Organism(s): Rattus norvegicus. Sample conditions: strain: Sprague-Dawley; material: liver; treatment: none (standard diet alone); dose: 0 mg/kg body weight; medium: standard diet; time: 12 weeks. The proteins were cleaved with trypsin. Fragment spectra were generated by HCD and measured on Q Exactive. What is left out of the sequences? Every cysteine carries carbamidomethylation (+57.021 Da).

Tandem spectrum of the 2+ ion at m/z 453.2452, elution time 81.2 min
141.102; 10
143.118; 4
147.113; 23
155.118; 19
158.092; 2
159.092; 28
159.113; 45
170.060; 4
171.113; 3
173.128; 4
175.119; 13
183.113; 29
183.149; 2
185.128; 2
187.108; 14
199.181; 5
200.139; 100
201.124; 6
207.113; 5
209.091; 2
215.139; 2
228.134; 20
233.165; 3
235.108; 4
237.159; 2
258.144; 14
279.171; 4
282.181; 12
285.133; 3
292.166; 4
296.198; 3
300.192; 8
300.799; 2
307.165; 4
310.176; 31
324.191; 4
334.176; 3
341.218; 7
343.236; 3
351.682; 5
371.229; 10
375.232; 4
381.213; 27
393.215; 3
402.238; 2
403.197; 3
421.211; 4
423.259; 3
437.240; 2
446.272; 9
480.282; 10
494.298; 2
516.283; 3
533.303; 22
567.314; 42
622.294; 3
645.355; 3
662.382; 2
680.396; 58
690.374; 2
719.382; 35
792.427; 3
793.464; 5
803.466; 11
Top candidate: SVWSALSR
ID confidence: 0.98
Mods: none; Molecular formula: C40H64N12O12; Precursor mass error: -0.9 ppm; Source protein: RGD1560158 (Predicted), isoform CRA_b (Ndufaf2, A6I5J8); Species: Rattus norvegicus; Precursor neutral mass: 904.476 Da; Order not shown by the fragments: S1-V2, L6-S7
Annotation: 159.11 (a2), 719.38 (y6), 159.09 (imm W), 533.30 (y5), 187.11 (b2), 175.12 (y1), 446.27 (y4), 351.68 (y6-NH3 2+), 375.23 (y3), 158.09 (y1-NH3)